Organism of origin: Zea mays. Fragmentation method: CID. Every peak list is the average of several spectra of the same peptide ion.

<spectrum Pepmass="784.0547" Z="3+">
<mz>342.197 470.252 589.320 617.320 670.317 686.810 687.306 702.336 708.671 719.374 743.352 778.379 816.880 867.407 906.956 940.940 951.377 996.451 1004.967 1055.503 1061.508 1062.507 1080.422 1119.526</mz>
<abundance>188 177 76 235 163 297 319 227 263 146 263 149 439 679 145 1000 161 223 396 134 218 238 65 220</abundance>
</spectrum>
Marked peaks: 1055.503 (y8), 686.810 (y11 2+), 743.352 (y12 2+), 816.880 (y13 2+), 867.407 (y14 2+), 940.940 (y15 2+), 1004.967 (y16 2+), 670.317 (y16 3+), 1061.508 (y17 2+), 342.197 (b3), 470.252 (b4), 617.320 (b5), 996.451 (y16-NH3 2+), 589.320 (a5), 778.379 (prec-NH3 3+), 687.306 (y11 2+ iso1)
Best candidate: LDLQFTFLSTEDHC(cam)QIVQR
Estimated probability: 90%
Molecular formula: C103H160N28O33S | Stretches of unproven order: L1-D2, S9-E11, D12-R19